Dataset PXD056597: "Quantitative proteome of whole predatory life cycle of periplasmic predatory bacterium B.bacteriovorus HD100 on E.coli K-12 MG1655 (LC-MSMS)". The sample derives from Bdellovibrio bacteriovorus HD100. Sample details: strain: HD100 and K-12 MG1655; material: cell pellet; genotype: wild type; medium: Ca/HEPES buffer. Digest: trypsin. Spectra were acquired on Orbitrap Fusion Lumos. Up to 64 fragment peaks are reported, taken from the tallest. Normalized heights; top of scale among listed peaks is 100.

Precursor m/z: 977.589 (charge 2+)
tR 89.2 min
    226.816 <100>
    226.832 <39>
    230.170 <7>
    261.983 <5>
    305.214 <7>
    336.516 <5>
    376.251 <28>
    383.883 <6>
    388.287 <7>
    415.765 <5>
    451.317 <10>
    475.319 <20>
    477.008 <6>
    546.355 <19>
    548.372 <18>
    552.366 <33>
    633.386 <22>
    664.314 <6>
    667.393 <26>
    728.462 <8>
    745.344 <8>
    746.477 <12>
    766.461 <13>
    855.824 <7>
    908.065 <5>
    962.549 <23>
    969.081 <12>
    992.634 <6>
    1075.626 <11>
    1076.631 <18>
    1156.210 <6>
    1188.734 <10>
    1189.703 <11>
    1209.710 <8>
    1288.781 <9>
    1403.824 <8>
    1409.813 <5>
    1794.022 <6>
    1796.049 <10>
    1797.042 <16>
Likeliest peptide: [TMTpro]-AVASLTDLLVDTK[TMTpro], firm, 99%
Chemical formula: C75[13C]14H154N16[15N]4O27; Matched intensity: 43%; Protein match: Component of the Tol biopolymer transport system (Bd2053, Q6MLF8); Organism: Bdellovibrio bacteriovorus; Precursor neutral mass: 1953.163 Da; Stretches of unproven order: T6-D7
Fragment assignments:
    226.816 <100> ?
    226.832 <39> ?
    230.170 <7> ?
    261.983 <5> ?
    305.214 <7> tag ion
    336.516 <5> ?
    376.251 <28> b1
    383.883 <6> ?
    388.287 <7> ?
    415.765 <5> ?
    451.317 <10> y1
    475.319 <20> b2
    477.008 <6> ?
    546.355 <19> b3
    548.372 <18> ?
    552.366 <33> y2
    633.386 <22> b4
    664.314 <6> ?
    667.393 <26> y3
    728.462 <8> b5-H2O
    745.344 <8> ?
    746.477 <12> b5
    766.461 <13> y4
    855.824 <7> ?
    908.065 <5> ?
    962.549 <23> b7
    969.081 <12> precursor-NH3++
    992.634 <6> y6
    1075.626 <11> b8
    1076.631 <18> ?
    1156.210 <6> ?
    1188.734 <10> ?
    1189.703 <11> ?
    1209.710 <8> ?
    1288.781 <9> ?
    1403.824 <8> ?
    1409.813 <5> ?
    1794.022 <6> ?
    1796.049 <10> ?
    1797.042 <16> ?